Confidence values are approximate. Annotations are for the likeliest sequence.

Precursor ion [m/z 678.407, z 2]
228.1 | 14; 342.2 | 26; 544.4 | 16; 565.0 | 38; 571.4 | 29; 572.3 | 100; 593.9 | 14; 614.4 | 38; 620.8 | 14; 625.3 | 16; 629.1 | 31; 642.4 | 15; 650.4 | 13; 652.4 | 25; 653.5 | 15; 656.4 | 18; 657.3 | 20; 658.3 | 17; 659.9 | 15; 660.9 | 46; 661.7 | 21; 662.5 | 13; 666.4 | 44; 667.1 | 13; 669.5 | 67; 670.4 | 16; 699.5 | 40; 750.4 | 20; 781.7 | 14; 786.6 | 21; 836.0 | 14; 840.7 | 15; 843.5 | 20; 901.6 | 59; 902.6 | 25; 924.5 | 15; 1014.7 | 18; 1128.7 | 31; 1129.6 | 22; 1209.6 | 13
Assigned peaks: y5 (571.4) | y6 +K (699.5) | y8 +SD (901.6) | y9 +L (1014.7) | y10 +N (1128.7) | y10^2+ (565.0) | y11^2+ +Q (629.1) | b2 +VQ (228.1) | b3 +N (342.2) | b6 +LSD (657.3) | b11 (1209.6) | p-18^2+ (669.5) | y8 iso1 (902.6) | y10 iso1 (1129.6)
Peptide: VQNLSDKPLTLK [99%]
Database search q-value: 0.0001; Neutral mass: 1354.799 Da; Order not fixed by the main ion series: S5-D6, P8-L11

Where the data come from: Label-free quantitative proteomics of the free-living diazotroph Azotobacter chroococcum grown under nitrogen-fixing (diazotrophic) and/or phosphorus-mobilizing conditions. Cells were sampled at matched growth and consumption rates to compare proteome changes between conditions. The dataset was later reanalysed to test how statistical methods affect functional enrichment. Conditions of this sample: organism: Azotobacter chroococcum; strain: NCIMB 8003; material: cells. Protease used: trypsin. Precursors were fragmented using CID; instrument: Orbitrap Fusion. Low-resolution MS/MS; allow 0.5 m/z on fragment masses.